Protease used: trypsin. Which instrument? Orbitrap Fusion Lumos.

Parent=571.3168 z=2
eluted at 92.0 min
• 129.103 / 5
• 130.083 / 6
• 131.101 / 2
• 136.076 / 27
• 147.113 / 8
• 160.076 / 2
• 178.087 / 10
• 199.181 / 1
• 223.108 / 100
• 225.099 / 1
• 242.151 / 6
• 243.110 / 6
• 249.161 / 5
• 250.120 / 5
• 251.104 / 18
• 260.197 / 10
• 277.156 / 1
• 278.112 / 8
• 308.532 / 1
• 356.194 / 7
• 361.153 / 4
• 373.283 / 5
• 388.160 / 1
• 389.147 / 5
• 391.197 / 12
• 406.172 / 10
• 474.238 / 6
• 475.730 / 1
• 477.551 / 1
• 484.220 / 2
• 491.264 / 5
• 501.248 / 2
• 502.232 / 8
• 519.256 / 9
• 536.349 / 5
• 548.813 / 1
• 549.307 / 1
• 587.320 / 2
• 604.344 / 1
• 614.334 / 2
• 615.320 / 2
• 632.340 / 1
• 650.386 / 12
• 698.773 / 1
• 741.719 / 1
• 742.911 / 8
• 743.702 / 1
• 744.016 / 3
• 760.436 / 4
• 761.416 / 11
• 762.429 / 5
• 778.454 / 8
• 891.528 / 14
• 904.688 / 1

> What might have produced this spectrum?
SYLQNYLLK
P(correct): 0.99

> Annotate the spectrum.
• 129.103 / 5 y_1-H2O
• 130.083 / 6 ?
• 131.101 / 2 ?
• 136.076 / 27 Imm-Y
• 147.113 / 8 y_1
• 160.076 / 2 ?
• 178.087 / 10 ?
• 199.181 / 1 ?
• 223.108 / 100 a_2
• 225.099 / 1 ?
• 242.151 / 6 int LQ
• 243.110 / 6 int QN
• 249.161 / 5 int YL-CO
• 250.120 / 5 int NY-CO
• 251.104 / 18 b_2
• 260.197 / 10 y_2
• 277.156 / 1 int YL
• 278.112 / 8 int NY
• 308.532 / 1 ?
• 356.194 / 7 int LQN
• 361.153 / 4 ?
• 373.283 / 5 y_3
• 388.160 / 1 ?
• 389.147 / 5 ?
• 391.197 / 12 int NYL
• 406.172 / 10 int QNY
• 474.238 / 6 b_4-H2O
• 475.730 / 1 ?
• 477.551 / 1 ?
• 484.220 / 2 ?
• 491.264 / 5 ?
• 501.248 / 2 ?
• 502.232 / 8 ?
• 519.256 / 9 int YLQN
• 536.349 / 5 y_4
• 548.813 / 1 ?
• 549.307 / 1 ?
• 587.320 / 2 ?
• 604.344 / 1 ?
• 614.334 / 2 ?
• 615.320 / 2 ?
• 632.340 / 1 ?
• 650.386 / 12 y_5
• 698.773 / 1 ?
• 741.719 / 1 ?
• 742.911 / 8 ?
• 743.702 / 1 ?
• 744.016 / 3 ?
• 760.436 / 4 ?
• 761.416 / 11 y_6-NH3
• 762.429 / 5 ?
• 778.454 / 8 y_6
• 891.528 / 14 y_7
• 904.688 / 1 ?